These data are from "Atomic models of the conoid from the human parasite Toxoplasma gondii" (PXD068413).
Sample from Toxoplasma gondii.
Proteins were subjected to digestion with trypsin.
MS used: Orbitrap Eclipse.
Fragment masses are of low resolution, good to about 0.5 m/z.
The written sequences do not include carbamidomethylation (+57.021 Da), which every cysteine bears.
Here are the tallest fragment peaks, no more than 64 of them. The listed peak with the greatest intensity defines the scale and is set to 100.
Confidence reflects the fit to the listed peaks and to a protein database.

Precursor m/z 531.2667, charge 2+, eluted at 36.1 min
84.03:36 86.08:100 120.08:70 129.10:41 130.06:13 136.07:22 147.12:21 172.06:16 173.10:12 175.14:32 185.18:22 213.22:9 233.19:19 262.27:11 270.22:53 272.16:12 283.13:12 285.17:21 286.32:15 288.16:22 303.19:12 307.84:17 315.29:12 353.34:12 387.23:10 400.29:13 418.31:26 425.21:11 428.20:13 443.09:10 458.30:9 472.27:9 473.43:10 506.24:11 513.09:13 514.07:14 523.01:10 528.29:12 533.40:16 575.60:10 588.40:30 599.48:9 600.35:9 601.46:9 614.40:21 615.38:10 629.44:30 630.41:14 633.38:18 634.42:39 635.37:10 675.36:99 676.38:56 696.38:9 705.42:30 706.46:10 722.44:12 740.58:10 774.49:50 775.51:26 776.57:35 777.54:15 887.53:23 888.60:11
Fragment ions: {"imm L/I": 86.08, "imm Y": 136.07, "a2": 147.12, "y1 or b2": 175.14, "y2": 262.27, "b3-18": 270.22, "b3": 288.16, "b4": 387.23, "y3": 425.21, "y4": 588.40, "y5": 675.36, "y5 isotope": 676.38, "y6": 774.49, "y6 isotope": 775.51, "y7": 887.53, "y7 isotope": 888.60}
Putative IDs:
  SSLVSYYSR (confidence 0.99)
Monoisotopic mass: 1060.5189 Da; Precursor error: -0.1 ppm; Bond coverage: 6 of 8; Protein match: Uncharacterized protein (TGME49_307020, A0A125YMY2); Position in protein: 73-81; Taxon: Toxoplasma gondii; Stretches of unproven order: S8-R9